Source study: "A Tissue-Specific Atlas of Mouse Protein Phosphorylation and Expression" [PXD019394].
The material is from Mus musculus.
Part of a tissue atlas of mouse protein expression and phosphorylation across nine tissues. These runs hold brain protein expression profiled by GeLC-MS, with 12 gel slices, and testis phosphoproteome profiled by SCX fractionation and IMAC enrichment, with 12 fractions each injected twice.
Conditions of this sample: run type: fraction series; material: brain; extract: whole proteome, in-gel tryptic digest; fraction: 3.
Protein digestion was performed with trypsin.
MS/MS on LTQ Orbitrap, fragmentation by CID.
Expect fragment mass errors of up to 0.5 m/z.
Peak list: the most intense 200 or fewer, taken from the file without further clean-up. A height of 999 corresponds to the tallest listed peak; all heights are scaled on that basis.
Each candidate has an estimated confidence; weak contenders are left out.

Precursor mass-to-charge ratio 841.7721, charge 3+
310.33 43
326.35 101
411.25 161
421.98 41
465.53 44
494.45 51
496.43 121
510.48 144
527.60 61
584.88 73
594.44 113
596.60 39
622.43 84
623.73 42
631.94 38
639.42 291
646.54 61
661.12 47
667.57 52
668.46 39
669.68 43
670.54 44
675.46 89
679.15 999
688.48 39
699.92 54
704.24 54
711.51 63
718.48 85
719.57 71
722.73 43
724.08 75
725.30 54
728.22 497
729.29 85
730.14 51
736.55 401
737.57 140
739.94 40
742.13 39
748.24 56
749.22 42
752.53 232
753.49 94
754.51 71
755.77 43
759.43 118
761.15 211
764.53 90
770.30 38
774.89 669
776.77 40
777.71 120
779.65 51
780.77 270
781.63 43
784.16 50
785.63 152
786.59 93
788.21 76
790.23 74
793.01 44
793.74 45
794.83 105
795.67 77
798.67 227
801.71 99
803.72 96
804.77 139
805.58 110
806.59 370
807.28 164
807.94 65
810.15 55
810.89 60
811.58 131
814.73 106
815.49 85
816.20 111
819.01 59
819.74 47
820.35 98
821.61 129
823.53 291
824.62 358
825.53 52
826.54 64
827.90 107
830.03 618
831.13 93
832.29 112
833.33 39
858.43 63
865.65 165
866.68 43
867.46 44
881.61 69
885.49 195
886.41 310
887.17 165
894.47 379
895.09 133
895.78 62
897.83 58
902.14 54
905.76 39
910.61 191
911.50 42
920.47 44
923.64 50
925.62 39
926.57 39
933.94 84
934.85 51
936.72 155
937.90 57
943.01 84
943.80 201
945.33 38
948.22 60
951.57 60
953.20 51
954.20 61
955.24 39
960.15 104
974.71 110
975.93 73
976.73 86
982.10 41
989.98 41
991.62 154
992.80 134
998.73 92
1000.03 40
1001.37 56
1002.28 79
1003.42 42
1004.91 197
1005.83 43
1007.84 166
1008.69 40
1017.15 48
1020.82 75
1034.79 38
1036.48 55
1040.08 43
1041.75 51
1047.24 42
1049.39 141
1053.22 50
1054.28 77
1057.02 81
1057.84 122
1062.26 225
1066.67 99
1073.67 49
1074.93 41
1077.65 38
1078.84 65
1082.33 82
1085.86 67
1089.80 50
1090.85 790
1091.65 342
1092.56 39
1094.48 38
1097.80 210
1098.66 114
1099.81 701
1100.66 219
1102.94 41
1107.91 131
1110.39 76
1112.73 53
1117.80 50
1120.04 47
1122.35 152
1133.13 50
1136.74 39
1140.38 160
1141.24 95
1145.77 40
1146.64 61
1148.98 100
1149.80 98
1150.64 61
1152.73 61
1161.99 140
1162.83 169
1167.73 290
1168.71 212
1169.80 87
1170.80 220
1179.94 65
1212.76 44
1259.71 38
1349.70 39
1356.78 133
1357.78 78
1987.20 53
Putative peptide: LLVPVDVDTNTPC[Carbamidomethyl]YALIEVTYK 99%
Formula: C115H183N25O36S | Precursor mass error: -1.3 ppm | Bond coverage: 12 of 21 | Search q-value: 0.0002 | Protein: Anaphase-promoting complex subunit 1 (Anapc1, P53995) | Position in protein: 1618-1639 | Precursor neutral mass: 2522.294 Da
Annotation: y2 at 310.33; b3 at 326.35; y3 at 411.25; y4 at 510.48; y5-NH3 at 622.43; y5 at 639.42; y11(2+) at 679.15; b7-H2O at 718.48; b7 at 736.55; b7 isotope at 737.57; y6 at 752.53; y6 isotope at 753.49; b14-H2O(2+) at 785.63; b15(2+) at 830.03; y7 at 865.65; y7 isotope at 866.68; b16(2+) at 886.41; y15(2+) at 894.47; y8 at 936.72; y8 isotope at 937.90; b17(2+) at 943.01; b18-H2O(2+) at 998.73; b18(2+) at 1007.84; b19(2+) at 1057.02; b10 at 1066.67; y19-H2O(2+) at 1090.85; y19(2+) or y9 at 1099.81; b20(2+) at 1107.91; b11 at 1167.73; b11 isotope at 1168.71; y10 at 1259.71; y11 at 1356.78; y11 isotope at 1357.78